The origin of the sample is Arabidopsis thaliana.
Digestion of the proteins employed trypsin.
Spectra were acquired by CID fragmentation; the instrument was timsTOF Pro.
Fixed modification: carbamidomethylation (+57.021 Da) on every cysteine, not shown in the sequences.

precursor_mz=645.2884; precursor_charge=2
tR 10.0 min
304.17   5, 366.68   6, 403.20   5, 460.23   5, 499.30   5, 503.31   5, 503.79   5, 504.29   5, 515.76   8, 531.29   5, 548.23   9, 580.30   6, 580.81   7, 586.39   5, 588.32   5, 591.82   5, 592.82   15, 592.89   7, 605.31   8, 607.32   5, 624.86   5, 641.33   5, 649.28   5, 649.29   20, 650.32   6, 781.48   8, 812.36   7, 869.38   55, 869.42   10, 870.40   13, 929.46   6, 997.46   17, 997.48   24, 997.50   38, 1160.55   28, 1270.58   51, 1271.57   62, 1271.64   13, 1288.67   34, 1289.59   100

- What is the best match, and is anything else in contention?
  EYKGYTDEER, 99%

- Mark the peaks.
  m/z 548.23: y4
m/z 649.28: y5
m/z 812.36: y6
m/z 869.38: y7
m/z 997.46: y8
m/z 403.20: b3-18